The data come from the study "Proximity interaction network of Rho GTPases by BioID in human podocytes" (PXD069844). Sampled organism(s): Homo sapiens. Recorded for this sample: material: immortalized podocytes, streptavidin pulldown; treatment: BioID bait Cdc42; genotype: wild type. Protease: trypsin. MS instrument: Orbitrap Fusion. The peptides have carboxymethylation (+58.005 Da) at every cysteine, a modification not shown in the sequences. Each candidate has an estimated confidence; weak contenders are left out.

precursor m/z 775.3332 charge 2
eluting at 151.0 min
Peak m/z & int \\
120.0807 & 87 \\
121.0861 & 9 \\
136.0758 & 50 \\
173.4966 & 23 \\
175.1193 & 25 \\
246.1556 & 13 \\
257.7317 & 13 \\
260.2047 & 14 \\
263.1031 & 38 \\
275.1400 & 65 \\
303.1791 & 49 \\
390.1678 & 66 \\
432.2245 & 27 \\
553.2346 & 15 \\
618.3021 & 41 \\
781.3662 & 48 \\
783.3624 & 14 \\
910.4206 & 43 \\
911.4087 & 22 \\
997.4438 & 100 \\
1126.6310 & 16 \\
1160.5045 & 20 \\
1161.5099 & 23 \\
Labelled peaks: 175.1193 (y1 +R) | 246.1556 (y2 +A) | 303.1791 (y3 +G) | 432.2245 (y4 +E) | 618.3021 (y5 +W) | 781.3662 (y6 +Y) | 997.4438 (y8 +SE) | 1160.5045 (y9 +Y) | 275.1400 (b2 +[+27.9949]-VF) | 390.1678 (b3 +D) | 553.2346 (b4 +Y) | 263.1031 (internal-FD) | 120.0807 (Imm-F) | 136.0758 (Imm-Y) | 1161.5099 (y9 M+1)
Call: [+27.9949]-VFDYSEYWEGAR, 0.90
Modified residues: formylation on the N-terminus
Elemental formula: C72H92N16O23
Calculated mass: 1548.6521 Da
Share of listed intensity explained: 81%
Cleavages seen: 9 of 11
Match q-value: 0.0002
From protein: Pyruvate carboxylase, mitochondrial (PC, P11498)
Protein positions: 831-842
Precursor neutral mass: 1548.652 Da